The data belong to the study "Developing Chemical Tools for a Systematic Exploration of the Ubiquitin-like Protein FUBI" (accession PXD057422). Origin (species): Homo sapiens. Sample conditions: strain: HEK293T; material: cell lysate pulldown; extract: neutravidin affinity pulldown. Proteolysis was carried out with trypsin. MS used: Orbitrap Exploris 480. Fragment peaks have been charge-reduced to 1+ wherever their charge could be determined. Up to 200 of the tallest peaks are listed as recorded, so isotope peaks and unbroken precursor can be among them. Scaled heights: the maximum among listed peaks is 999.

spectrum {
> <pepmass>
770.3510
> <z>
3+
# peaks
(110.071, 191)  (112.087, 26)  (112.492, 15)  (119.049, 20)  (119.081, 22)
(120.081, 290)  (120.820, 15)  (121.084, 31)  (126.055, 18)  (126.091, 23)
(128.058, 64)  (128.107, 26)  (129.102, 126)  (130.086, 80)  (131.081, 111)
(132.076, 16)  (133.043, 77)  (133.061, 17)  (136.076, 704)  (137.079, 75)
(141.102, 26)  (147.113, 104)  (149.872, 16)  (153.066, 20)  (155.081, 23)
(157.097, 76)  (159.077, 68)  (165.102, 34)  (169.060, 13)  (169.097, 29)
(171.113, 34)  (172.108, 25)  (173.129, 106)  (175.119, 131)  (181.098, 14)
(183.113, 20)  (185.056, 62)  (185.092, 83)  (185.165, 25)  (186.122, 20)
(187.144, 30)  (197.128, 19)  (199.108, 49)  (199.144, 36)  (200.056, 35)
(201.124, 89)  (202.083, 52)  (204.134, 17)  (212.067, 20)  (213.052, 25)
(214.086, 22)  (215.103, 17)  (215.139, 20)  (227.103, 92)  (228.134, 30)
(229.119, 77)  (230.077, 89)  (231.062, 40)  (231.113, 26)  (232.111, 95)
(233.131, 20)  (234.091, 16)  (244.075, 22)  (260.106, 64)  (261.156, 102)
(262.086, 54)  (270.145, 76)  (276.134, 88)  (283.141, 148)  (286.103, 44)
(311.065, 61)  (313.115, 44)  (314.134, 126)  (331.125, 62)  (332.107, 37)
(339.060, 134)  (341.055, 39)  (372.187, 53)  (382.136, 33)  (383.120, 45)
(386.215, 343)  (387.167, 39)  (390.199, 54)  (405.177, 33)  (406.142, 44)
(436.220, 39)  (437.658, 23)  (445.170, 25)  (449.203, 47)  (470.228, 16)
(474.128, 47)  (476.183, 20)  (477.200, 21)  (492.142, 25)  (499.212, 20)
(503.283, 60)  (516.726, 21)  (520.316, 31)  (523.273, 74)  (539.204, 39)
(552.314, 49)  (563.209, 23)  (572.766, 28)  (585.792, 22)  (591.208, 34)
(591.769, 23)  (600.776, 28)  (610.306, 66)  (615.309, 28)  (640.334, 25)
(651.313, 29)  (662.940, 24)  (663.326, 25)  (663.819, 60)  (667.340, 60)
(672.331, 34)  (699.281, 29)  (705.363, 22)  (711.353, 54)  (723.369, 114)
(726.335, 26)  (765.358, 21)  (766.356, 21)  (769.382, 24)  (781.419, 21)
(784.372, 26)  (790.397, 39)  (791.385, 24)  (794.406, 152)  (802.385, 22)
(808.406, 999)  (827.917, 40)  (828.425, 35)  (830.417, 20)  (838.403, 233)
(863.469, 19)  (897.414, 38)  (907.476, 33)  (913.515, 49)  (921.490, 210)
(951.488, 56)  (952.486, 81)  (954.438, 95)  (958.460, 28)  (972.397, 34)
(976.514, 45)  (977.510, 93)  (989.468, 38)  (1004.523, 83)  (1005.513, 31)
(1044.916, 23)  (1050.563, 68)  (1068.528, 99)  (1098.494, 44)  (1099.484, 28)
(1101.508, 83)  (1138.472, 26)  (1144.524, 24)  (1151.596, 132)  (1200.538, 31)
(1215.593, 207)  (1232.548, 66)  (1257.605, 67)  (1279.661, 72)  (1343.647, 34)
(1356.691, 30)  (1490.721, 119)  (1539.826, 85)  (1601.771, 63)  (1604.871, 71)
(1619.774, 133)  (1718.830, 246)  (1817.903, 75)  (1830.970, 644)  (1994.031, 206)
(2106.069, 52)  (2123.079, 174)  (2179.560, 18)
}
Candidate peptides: {"DN(deam)TC(cam)VVEFQFM(ox)LPTSHPNR": "moderate, 65%", "DNTC(cam)VVEFQFM(ox)LPTSHPNR picked at isotope +1": "very weak, 35%"}
Deamidation and a 13C precursor both add about 1 Da.
Interpreted peaks (first sequence):
| m/z | ion |
|---|---|
| 110.071 | H immonium |
| 112.087 | R-NH3 immonium |
| 120.081 | F immonium |
| 121.084 | F immonium+i |
| 133.043 | C(cam) immonium |
| 175.119 | y(1) |
| 213.052 | b(2)-H2O |
| 231.062 | b(2) |
| 332.107 | b(3) |
| 386.215 | y(3) |
| 387.167 | int EFQ-H2O |
| 405.177 | int EFQ |
| 474.128 | b(4)-H2O |
| 476.183 | int N(deam)TC(cam)V |
| 492.142 | b(4) |
| 523.273 | y(4) |
| 563.209 | a(5) |
| 591.208 | b(5) |
| 610.306 | y(5) |
| 640.334 | y(11)-CH4SO^2 |
| 663.326 | y(11)-H2O^2 |
| 663.819 | y(11)-NH3^2 |
| 672.331 | y(11)^2 |
| 711.353 | y(6) |
| 790.397 | y(7)-H2O |
| 791.385 | y(7)-NH3 |
| 808.406 | y(7) |
| 921.490 | y(8) |
| 989.468 | y(16)^2 |
| 1004.523 | y(9)-CH4SO |
| 1068.528 | y(9) |
| 1151.596 | y(10)-CH4SO |
| 1215.593 | y(10) |
| 1279.661 | y(11)-CH4SO |
| 1343.647 | y(11) |
| 1490.721 | y(12) |
| 1619.774 | y(13) |
| 1718.830 | y(14) |
| 1817.903 | y(15) |